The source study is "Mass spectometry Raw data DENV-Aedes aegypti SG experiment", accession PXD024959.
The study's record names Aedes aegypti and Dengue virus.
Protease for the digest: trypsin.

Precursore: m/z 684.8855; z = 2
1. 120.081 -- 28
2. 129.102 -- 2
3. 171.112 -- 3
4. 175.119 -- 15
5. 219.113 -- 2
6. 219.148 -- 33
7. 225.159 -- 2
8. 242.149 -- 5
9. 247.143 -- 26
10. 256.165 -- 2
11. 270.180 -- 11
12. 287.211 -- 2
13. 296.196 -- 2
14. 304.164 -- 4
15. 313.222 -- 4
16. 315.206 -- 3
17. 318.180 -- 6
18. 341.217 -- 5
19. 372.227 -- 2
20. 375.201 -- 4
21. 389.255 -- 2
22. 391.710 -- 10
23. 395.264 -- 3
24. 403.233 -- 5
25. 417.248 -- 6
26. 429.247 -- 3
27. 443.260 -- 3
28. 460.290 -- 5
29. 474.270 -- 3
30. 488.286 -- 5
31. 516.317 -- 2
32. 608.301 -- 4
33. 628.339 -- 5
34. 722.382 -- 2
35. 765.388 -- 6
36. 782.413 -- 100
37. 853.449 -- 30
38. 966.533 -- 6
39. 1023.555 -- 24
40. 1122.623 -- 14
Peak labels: 120.08 Imm-F | 171.11 internal-GL | 175.12 y1 | 219.15 a2 | 242.15 internal-IQ | 247.14 b2 | 256.17 internal-VVG | 270.18 internal-VGL | 341.22 internal-VGLA | 391.71 y7^2 | 403.23 b4 | 516.32 b5 | 608.30 internal-PGPIQD | 628.34 y5 | 765.39 y7-17 | 782.41 y7 | 853.45 y8 | 966.53 y9 | 1023.56 y10 | 1122.62 y11
Proposed peptide: FVVGLAPGPIQDR
Probability: 0.99
Chemical formula: C63H101N17O17
Calculated mass: 1367.7561 Da
Explained intensity: 84%
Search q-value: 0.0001
Neutral mass: 1367.756 Da